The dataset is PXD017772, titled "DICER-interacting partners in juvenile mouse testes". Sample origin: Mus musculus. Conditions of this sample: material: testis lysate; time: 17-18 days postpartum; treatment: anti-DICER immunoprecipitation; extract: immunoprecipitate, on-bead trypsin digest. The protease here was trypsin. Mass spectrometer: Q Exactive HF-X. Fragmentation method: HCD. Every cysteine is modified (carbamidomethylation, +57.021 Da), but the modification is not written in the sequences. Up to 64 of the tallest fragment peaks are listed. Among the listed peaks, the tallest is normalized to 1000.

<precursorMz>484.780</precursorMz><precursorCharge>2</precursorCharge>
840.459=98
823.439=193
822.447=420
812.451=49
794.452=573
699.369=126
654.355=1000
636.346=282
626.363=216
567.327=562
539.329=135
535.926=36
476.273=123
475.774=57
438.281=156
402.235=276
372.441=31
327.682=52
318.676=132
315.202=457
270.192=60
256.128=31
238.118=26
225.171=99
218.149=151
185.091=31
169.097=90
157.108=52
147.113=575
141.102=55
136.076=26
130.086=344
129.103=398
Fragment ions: {"147.113": "y_1 +K", "218.149": "y_2 +A", "315.202": "y_3 +P", "402.235": "y_4 +S", "699.369": "y_7 +PAE", "812.451": "y_8 +L", "270.192": "b_2 +RL", "438.281": "b_4 +PA", "567.327": "b_5 +E", "654.355": "b_6 +S", "327.682": "b_6(2+)", "822.447": "b_8 +PA", "129.103": "y_1-H2O", "130.086": "y_1-NH3", "636.346": "b_6-H2O", "318.676": "b_6-H2O(2+)", "539.329": "a_5", "626.363": "a_6", "794.452": "a_8", "475.774": "p-H2O(2+)", "141.102": "PA-CO internal", "169.097": "PA internal", "185.091": "SP internal", "238.118": "SPA-H2O internal", "256.128": "SPA internal"}
Proposed peptide: RLPAESPAK [0.99]
Mods: none
Formula: C42H73N13O13
Matched intensity: 90%
Bond coverage: 7 of 8
From protein: Endoribonuclease Dicer (Dicer1, Q8R418)
Observed mass: 967.545 Da